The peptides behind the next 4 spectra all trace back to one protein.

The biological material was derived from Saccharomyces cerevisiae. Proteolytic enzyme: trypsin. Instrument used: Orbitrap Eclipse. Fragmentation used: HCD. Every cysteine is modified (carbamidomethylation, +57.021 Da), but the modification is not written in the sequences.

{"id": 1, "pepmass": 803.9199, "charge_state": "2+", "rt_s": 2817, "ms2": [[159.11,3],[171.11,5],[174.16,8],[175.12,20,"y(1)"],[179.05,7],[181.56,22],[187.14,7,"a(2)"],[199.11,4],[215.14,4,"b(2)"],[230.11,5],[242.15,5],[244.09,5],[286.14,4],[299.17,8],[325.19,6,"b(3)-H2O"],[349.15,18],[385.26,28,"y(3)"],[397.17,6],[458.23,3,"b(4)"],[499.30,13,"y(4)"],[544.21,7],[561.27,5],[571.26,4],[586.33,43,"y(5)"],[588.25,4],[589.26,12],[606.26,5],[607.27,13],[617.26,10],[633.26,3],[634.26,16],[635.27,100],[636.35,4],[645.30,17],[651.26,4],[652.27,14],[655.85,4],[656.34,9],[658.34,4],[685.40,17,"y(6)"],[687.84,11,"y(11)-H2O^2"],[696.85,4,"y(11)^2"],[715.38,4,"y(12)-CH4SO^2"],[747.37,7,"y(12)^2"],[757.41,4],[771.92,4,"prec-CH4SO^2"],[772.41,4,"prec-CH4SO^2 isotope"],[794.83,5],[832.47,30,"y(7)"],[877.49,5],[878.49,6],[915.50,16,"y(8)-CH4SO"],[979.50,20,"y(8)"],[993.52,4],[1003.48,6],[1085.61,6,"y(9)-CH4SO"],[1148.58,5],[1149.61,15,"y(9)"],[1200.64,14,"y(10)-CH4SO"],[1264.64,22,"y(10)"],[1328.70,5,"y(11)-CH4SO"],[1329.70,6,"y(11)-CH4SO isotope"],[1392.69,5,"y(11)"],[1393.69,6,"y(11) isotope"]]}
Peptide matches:
  ITQDK[Acetyl]M[Oxidation]FVSNPIR, confident, 99%

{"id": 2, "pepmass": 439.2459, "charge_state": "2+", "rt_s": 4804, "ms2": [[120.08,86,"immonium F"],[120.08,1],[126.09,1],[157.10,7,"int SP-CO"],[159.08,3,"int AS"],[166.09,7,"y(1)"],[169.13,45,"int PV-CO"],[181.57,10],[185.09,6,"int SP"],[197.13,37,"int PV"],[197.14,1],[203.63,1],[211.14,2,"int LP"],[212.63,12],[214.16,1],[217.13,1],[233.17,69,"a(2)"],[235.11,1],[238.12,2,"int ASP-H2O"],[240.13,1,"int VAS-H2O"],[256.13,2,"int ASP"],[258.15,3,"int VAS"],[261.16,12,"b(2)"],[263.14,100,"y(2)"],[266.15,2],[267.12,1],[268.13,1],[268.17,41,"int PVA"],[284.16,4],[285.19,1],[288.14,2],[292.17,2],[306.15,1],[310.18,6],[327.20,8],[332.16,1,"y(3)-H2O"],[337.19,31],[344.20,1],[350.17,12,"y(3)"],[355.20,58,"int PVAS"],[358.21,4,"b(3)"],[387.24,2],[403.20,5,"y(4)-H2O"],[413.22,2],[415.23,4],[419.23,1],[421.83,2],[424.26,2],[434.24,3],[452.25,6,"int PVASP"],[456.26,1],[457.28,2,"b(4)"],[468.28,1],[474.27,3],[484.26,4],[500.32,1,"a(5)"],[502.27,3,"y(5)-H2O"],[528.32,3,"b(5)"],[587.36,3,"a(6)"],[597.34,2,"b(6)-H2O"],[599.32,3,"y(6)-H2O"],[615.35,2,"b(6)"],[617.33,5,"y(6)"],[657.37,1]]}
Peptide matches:
  FLPVASPF, confident, 99%

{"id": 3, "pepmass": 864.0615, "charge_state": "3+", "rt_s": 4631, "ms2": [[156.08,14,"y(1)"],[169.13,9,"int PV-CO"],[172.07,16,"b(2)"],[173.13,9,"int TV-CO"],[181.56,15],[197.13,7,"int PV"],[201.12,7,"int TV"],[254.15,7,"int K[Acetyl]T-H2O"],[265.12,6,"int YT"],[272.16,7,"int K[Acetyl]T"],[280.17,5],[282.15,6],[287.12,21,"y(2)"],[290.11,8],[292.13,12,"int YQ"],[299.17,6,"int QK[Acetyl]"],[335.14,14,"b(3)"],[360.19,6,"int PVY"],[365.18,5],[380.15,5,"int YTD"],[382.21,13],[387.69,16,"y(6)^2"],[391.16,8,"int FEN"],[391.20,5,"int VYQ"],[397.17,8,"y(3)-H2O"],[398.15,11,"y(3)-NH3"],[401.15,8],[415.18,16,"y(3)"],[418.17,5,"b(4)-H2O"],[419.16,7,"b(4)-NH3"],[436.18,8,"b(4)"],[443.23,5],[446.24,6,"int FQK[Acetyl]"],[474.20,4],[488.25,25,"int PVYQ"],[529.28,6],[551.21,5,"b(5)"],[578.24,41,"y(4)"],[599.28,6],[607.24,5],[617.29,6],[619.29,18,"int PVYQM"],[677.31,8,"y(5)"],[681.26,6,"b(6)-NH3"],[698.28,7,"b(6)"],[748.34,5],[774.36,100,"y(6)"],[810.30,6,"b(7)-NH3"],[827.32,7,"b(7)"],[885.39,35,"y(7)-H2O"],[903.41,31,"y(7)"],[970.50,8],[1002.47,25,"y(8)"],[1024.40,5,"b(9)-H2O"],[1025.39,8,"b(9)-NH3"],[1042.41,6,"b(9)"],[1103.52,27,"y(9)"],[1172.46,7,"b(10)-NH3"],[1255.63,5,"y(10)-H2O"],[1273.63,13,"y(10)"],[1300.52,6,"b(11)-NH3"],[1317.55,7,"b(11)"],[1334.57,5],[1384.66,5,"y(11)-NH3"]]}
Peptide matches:
  GNYTDFENTFQK[Acetyl]TVEPVYQMH, confident, 99%

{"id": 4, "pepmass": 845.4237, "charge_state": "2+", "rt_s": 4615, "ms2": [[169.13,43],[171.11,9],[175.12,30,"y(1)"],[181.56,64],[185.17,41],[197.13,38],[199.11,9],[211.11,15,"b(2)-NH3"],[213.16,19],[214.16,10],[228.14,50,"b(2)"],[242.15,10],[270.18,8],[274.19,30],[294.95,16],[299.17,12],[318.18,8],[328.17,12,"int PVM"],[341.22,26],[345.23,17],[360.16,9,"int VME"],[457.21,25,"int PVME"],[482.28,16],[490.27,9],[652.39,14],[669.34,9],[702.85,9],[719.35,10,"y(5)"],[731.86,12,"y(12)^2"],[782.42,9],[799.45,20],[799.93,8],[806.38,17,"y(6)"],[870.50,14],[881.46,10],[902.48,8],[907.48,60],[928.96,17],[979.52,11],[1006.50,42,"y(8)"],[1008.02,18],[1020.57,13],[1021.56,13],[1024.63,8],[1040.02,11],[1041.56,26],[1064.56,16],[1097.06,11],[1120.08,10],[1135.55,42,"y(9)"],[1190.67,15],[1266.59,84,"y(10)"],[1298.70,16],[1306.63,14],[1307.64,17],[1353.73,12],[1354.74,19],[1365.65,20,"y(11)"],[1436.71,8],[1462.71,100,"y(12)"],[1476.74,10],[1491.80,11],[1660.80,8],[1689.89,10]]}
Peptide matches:
  GK[Acetyl]PVMEVTSSFFYR, confident, 98%

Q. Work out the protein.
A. Fatty acid synthase subunit beta (FAS1, P07149).